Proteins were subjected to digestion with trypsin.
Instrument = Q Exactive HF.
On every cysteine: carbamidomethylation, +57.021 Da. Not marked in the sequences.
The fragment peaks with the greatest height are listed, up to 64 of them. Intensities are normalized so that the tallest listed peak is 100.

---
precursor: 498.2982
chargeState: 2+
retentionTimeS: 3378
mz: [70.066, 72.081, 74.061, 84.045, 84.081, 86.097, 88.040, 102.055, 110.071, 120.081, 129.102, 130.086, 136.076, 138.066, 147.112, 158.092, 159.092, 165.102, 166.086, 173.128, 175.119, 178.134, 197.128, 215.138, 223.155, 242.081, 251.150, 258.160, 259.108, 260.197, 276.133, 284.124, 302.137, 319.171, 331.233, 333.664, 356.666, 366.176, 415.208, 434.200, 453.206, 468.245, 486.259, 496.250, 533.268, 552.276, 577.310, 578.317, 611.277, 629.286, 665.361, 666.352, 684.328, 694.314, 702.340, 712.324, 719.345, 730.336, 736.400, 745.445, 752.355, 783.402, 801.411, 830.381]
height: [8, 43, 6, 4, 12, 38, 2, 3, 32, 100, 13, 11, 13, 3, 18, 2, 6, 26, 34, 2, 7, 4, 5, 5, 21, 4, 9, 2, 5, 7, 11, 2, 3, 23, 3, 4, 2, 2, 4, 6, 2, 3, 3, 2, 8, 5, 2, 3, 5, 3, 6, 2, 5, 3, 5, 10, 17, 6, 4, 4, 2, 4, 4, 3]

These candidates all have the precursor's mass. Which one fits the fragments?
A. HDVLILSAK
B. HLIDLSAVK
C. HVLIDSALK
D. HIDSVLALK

D.

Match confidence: 0.99
Ion assignments: V immonium (72.08); K-NH3 immonium (84.08); L/I immonium (86.10); D immonium (88.04); H immonium (110.07); y1-H2O (129.10); y1-NH3 (130.09); y1 (147.11); a2 (223.16); b2 (251.15); y2 (260.20); internal-DSV-H2O (284.12); internal-DSV (302.14); y3 (331.23); b3 (366.18); b4 (453.21); b5 (552.28); b6 (665.36); b7 (736.40); y7 (745.45)